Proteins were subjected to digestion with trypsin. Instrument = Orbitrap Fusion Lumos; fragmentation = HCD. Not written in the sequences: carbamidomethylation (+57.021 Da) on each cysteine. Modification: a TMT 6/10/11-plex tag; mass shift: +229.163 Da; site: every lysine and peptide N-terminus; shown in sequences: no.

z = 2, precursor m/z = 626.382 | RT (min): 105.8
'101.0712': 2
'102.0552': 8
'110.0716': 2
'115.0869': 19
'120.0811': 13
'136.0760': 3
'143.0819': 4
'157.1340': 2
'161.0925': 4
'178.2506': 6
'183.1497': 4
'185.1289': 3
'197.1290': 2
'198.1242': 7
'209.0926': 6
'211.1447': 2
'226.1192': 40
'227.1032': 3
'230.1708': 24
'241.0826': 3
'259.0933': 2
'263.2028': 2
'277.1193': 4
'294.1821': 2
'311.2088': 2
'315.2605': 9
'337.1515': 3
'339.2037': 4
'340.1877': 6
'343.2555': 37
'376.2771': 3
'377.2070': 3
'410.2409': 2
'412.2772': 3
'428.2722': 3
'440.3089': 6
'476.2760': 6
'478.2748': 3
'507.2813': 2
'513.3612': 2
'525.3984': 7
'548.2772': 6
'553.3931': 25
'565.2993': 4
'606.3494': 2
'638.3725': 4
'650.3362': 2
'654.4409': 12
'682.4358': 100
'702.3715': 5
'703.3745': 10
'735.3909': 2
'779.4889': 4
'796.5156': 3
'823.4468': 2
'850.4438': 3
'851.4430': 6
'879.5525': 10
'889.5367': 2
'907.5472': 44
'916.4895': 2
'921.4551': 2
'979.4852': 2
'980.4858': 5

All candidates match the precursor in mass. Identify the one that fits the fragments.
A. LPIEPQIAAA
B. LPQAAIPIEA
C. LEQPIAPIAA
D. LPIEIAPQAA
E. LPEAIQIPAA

Choice A, LPIEPQIAAA. b and y ions matched in the spectrum: 7 for A, 2 for B, 2 for C, 5 for D and 3 for E.

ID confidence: 0.99
Peak identities: 101.0712 imm Q | 102.0552 imm E | 143.0819 y2-H2O | 157.1340 internal IA-CO | 161.0925 y2 | 183.1497 internal PI-CO | 185.1289 internal IA | 198.1242 internal PQ-CO | 209.0926 internal EP-H2O | 211.1447 internal PI | 226.1192 internal PQ | 227.1032 internal EP | 230.1708 intact tag | 315.2605 a1 | 339.2037 internal PQI | 340.1877 internal PIE | 343.2555 b1 | 410.2409 internal PQIA | 440.3089 b2 | 525.3984 a3 | 553.3931 b3 | 565.2993 internal PIEPQ | 654.4409 a4 | 682.4358 b4 | 779.4889 b5 | 879.5525 a6 | 889.5367 b6-H2O | 907.5472 b6